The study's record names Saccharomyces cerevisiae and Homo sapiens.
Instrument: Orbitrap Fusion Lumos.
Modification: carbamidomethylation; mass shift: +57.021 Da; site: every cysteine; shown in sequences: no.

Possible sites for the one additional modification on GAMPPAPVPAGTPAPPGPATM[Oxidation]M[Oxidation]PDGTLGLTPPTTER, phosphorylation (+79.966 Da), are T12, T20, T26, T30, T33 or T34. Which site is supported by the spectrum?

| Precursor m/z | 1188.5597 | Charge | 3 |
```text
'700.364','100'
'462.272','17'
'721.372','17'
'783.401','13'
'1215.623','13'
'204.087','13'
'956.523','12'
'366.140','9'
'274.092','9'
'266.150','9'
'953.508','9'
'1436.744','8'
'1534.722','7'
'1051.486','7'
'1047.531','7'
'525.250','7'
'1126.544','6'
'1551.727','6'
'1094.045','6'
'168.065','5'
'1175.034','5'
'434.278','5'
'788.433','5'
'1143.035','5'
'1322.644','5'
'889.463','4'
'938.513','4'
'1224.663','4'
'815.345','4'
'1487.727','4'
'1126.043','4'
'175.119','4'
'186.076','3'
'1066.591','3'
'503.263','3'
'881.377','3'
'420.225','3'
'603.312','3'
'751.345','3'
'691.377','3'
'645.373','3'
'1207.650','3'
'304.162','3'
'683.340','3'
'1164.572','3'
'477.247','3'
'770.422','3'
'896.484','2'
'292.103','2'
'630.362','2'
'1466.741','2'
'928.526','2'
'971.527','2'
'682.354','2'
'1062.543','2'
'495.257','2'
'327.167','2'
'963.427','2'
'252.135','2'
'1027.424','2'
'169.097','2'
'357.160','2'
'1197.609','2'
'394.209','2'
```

Placement on T30 fits y5 at 603.312 and y6 at 700.364; placement on T33 does not. The assignment to T30 agrees with y7 at 881.377, y9 at 1051.486 and y10 at 1164.572, while the assignment to T26 does not. A modification at T30 accounts for y5 at 603.312 and y6 at 700.364, whereas one at T34 does not. The site is T30, and the peptide is written GAMPPAPVPAGTPAPPGPATM[Oxidation]M[Oxidation]PDGTLGLT[Phospho]PPTTER.

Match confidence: 0.99
Peak labels:
169.10 → int PA
175.12 → y1
252.14 → int PPG
266.15 → int PPA
304.16 → y2
327.17 → int PAGT
357.16 → b4
420.23 → int PAPPG
462.27 → int PPAPV
495.26 → int PAGTPA
525.25 → b6
603.31 → y5
682.35 → y6-H2O
683.34 → y6-NH3
700.36 → y6
721.37 → b8
783.40 → y7-H3PO4
881.38 → y7
889.46 → b10
896.48 → y8-H3PO4
953.51 → y9-H3PO4
1047.53 → b12
1051.49 → y9
1066.59 → y10-H3PO4
1126.04 → y22-H3PO4++
1126.54 → y22-H3PO4++ iso1
1143.04 → y22-CH4SO++
1164.57 → y10
1175.03 → y22++
1197.61 → b14-H2O
1215.62 → b14
1224.66 → y12-H3PO4
1322.64 → y12
1436.74 → y14-H3PO4
1466.74 → b17
1534.72 → y14